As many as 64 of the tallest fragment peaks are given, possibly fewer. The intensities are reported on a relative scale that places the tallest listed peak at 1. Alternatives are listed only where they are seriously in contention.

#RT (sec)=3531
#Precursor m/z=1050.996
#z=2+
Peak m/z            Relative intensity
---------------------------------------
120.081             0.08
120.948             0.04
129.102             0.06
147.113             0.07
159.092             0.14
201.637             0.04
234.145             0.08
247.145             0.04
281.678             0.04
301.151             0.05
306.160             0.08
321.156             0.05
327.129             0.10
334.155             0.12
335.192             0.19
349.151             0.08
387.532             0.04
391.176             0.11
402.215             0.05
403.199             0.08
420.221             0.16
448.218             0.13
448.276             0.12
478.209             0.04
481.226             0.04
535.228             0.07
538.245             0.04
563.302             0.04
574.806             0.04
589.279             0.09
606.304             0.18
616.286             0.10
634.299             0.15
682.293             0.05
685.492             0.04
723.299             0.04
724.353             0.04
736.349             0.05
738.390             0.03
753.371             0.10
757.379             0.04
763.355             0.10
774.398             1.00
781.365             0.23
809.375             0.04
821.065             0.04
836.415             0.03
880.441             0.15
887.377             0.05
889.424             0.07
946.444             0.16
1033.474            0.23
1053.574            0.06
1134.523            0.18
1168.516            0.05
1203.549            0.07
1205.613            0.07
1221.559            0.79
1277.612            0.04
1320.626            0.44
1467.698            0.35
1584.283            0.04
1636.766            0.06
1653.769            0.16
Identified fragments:
120.081  F immonium
129.102  a2
147.113  y1
159.092  W immonium
234.145  y2
247.145  internal FV
301.151  b4
306.160  internal FW-CO
327.129  internal DPN
334.155  internal FW
335.192  y3
349.151  internal GSGF
391.176  internal GFW
420.221  a5
448.218  b5
448.276  y4
478.209  internal SGFW
481.226  internal FWF
538.245  internal GFWF
563.302  y5
606.304  a6
616.286  b6-H2O
634.299  b6
753.371  a7
757.379  y7-NH3
763.355  b7-H2O
774.398  y7
781.365  b7
880.441  b8
889.424  y8
946.444  y9
1033.474  y10
1134.523  y11
1203.549  y12-H2O
1221.559  y12
1320.626  y13
1467.698  y14
1653.769  y15
Match: VGSGFWFVSTSGDPNDITSK
How sure: firm, 99%
Modified residues: none
Formula: C94H137N23O32
Theoretical neutral mass: 2099.9800 Da
Explained intensity: 83%
Backbone bonds with an ion: 15 of 19
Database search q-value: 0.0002

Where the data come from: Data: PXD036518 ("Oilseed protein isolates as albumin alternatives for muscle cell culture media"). The sample: organism: Glycine max; material: soybean protein isolate; extract: alkaline extraction, acid precipitation, soluble at pH 7.2, ultrafiltration 3 kDa. The digestion used trypsin. Tandem mass spectra were obtained on Orbitrap Exploris 480 by means of HCD fragmentation.